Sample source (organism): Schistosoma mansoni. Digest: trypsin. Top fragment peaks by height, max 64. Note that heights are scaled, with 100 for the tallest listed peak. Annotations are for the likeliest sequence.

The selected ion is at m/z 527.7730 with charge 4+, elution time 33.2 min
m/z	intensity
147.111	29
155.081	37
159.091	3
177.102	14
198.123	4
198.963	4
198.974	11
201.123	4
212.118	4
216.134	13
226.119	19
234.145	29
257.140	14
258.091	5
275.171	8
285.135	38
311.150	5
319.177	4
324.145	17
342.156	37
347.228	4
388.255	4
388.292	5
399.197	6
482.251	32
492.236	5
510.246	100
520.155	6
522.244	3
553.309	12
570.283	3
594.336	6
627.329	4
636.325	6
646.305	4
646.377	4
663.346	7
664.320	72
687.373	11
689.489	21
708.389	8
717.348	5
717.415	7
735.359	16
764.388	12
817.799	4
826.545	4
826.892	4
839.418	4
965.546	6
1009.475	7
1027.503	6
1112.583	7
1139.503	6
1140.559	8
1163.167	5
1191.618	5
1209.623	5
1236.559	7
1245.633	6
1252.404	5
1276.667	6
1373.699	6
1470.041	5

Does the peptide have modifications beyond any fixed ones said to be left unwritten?
Nope.

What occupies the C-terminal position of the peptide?
K = lysine.

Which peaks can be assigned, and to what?
147.111,y1
155.081,int GP
201.123,int IS
216.134,y2-H2O
226.119,int GPA
234.145,y2
257.140,a2
285.135,b2
324.145,b3-H2O
342.156,b3
347.228,y3
482.251,y13+++
492.236,b5-H2O
510.246,b5
636.325,a7
646.305,b7-H2O
664.320,b7
687.373,y12++
708.389,y6
717.348,b8-H2O
735.359,b8
965.546,y8
1276.667,y11
1373.699,y12

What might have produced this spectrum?
  HFGPAPGAPSSHTRPYTISK, probability 99%
Further peaks fit a co-eluting peptide: AAGFPC(+57.02)M(+15.99)DAEELKK, 3+, precursor 528.25. Ions: y3 388.292, y5 646.377, y6 717.415, y9 1139.503, y10 1236.559